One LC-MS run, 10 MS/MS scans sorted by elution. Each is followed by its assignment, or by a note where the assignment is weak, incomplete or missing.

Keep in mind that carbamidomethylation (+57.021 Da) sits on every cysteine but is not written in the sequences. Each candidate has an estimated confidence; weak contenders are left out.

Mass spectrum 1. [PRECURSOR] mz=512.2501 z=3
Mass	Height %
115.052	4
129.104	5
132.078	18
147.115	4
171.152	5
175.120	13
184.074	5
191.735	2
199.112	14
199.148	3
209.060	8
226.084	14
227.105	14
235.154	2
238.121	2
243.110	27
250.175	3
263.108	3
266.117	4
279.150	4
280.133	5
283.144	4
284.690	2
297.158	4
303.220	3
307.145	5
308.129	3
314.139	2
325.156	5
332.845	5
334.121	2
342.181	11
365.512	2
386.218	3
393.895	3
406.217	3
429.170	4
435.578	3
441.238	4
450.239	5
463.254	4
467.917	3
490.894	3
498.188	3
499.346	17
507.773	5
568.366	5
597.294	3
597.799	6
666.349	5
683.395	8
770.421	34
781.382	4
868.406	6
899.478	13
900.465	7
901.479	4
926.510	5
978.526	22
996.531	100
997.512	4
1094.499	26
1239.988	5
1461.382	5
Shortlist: {"NQVVPESDS(+79.97)PVKR": "99%"}
Modifications: phosphorylation on S9 | Formula: C61H104N19O25P | Matched intensity: 66% | Backbone bonds with an ion: 9 of 12 | Species: Mus musculus
Matched peaks: VV-28 internal = 171.152, y(1) = 175.120, PE-28 internal = 199.112, VV internal = 199.148, b(2)-17 = 226.084, PE internal = 227.105, b(2) = 243.110, y(4)^2 = 250.175, y(5)-98^2 = 284.690, y(2) = 303.220, PES internal = 314.139, b(3)-17 = 325.156, b(3) = 342.181, PESD internal = 429.170, b(4) = 441.238, y(8)-98^2 = 450.239, y(4) = 499.346, y(5)-98 = 568.366, y(10)^2 = 597.294, y(5) = 666.349, y(6)-98 = 683.395, y(7)-98 = 770.421, y(6) = 781.382, y(7) = 868.406, y(8)-98 = 899.478, y(9)-98 = 996.531, y(9) = 1094.499

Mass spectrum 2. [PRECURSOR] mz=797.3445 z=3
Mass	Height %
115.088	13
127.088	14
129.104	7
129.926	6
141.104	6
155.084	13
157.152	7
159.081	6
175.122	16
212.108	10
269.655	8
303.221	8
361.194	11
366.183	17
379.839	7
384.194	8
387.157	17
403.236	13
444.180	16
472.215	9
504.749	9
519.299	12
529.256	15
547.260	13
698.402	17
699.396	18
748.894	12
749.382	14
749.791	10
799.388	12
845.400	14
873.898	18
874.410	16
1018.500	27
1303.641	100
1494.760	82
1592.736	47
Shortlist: not identified

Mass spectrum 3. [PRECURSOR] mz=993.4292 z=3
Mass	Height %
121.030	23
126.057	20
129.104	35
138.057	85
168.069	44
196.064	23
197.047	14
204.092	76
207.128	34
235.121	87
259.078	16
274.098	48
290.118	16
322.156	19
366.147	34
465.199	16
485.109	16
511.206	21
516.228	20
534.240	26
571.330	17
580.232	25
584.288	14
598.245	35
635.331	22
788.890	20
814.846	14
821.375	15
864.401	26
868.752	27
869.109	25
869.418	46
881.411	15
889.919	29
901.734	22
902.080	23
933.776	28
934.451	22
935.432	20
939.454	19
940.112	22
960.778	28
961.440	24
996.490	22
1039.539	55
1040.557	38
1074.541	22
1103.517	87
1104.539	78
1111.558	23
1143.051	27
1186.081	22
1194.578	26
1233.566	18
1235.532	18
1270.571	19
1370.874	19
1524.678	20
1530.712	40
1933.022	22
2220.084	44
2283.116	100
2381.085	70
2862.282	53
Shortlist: {"EM(+15.99)PHSPSGPESVVKDDS(+79.97)PAANDLEM(+15.99)AR": "60%", "anything else": "40%"}
Matched peaks: b(2)-18 = 259.078, b(4) = 511.206, b(5)-64 = 534.240, y(5)-64 = 571.330, b(5)-18 = 580.232, b(5) = 598.245, y(5) = 635.331, y(14)^2 = 814.846, y(7) = 864.401, y(8) = 935.432, precursor-98^3 = 960.778, y(10)-64 = 1039.539, y(10) = 1103.517, y(14)-98 = 1530.712, y(22)-98 = 2283.116, y(22) = 2381.085

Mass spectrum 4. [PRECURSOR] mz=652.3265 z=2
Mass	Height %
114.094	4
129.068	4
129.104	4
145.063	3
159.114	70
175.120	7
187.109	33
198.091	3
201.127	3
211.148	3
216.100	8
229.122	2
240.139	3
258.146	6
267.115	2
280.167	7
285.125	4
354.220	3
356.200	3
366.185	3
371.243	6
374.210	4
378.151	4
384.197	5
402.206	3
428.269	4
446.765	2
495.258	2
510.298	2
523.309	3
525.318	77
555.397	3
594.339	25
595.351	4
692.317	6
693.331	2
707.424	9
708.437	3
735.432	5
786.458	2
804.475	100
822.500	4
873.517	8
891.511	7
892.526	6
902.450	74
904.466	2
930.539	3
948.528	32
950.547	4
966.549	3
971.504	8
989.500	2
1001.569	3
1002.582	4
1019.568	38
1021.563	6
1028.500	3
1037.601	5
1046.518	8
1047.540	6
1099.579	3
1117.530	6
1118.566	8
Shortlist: none found

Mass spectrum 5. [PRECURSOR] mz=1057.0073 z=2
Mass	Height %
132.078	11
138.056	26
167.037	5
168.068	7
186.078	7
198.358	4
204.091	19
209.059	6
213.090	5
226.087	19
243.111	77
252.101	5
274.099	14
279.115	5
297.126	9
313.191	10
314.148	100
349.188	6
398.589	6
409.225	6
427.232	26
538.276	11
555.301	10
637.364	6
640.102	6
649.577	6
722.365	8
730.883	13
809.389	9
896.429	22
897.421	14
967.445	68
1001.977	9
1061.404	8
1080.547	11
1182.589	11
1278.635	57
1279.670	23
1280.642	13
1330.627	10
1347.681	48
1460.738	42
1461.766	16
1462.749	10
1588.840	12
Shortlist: {"NQAIQIS(+79.97)PTIASSSGQTSSR": "90%"}
Modifications: phosphorylation on S7 | Formula: C82H142N27O36P | Matched intensity: 67% | Backbone bonds with an ion: 10 of 19 | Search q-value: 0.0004
Matched peaks: b(2)-17 = 226.087, b(2) = 243.111, b(3)-17 = 297.126, QAI internal = 313.191, b(3) = 314.148, y(3) = 349.188, b(4)-18 = 409.225, b(4) = 427.232, b(5)-17 = 538.276, b(5) = 555.301, y(15)-98^2 = 730.883, y(8) = 809.389, y(9) = 896.429, y(10) = 967.445, y(11) = 1080.547, y(13) = 1278.635, y(14)-98 = 1347.681, y(15)-98 = 1460.738

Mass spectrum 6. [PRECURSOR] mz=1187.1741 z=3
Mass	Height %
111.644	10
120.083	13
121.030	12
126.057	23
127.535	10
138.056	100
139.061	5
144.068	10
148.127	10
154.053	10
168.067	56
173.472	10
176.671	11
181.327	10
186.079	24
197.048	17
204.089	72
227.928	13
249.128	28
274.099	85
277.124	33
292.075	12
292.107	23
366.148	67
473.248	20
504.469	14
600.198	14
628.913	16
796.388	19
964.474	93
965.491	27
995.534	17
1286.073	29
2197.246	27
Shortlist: no reliable match

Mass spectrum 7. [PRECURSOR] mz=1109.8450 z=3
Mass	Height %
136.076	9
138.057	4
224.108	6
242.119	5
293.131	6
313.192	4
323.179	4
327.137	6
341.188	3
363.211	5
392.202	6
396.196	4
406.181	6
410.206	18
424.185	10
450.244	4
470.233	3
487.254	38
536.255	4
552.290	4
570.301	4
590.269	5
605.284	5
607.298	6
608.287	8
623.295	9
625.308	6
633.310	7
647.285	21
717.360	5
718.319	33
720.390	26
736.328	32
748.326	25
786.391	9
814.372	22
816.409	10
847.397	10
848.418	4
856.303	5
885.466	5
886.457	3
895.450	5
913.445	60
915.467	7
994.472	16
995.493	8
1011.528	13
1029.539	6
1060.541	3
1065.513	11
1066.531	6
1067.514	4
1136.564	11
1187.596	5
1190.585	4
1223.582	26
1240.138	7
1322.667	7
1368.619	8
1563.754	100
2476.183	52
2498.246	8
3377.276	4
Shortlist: none found

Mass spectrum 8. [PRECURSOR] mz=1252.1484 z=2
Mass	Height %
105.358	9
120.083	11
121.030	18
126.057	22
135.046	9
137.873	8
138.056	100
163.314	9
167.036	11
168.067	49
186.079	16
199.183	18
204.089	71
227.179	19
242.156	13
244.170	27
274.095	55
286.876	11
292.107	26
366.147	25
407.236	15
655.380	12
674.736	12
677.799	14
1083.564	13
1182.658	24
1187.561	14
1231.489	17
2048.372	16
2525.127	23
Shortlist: {"IWIKNKES(+79.97)QNELQITSLNHK": "25%", "IWIKNKESQNELQITS(+79.97)LNHK": "25%", "IWIKNKESQNELQIT(+79.97)SLNHK": "10%", "anything else": "40%"}
Matched peaks under the best match: b(5) = 655.380, y(10) = 1182.658

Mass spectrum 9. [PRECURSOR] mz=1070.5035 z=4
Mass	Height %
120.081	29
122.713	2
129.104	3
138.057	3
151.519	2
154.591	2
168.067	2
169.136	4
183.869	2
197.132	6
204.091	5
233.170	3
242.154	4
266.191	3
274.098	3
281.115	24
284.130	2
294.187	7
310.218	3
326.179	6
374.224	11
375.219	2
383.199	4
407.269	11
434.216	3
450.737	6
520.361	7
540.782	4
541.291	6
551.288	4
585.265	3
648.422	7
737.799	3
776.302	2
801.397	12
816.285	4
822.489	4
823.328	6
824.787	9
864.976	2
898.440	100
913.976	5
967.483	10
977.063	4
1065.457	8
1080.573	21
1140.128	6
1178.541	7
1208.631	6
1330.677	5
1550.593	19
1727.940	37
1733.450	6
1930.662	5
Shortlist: no confident match

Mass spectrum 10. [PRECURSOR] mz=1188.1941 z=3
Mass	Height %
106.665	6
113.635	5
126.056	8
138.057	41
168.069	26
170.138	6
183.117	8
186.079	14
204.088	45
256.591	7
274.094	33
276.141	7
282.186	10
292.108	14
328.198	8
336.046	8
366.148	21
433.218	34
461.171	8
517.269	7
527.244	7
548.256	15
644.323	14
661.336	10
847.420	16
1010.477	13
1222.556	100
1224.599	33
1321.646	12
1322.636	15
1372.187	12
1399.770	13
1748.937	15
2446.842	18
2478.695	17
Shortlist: {"VTVPSCPSS(+79.97)PCSSVTASTENLVPDYWIDGSNR": "25%", "VTVPSCPS(+79.97)SPCSSVTASTENLVPDYWIDGSNR": "5%", "VTVPSCPSSPCSSVTAS(+79.97)TENLVPDYWIDGSNR": "5%", "VTVPSCPSSPCSS(+79.97)VTASTENLVPDYWIDGSNR": "5%", "anything else": "60%"}
Matched peaks under the best match: b(2)-18 = 183.117, b(3)-18 = 282.186, y(4) = 433.218, y(5) = 548.256, b(6) = 644.323, y(6) = 661.336, y(7) = 847.420, y(8) = 1010.477, y(10) = 1222.556, y(11) = 1321.646

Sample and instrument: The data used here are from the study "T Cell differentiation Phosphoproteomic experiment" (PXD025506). Material from Mus musculus was analysed. Sample conditions: strain: D10.G4.1 T cell line; material: CD4+ T cells; time: 10 min; medium: RPMI 1640 with 10% fetal bovine serum and IL-2; extract: Fe-NTA phosphopeptide enrichment of tryptic digest. The enzyme used for digestion was trypsin. Analysis was carried out on Q Exactive HF.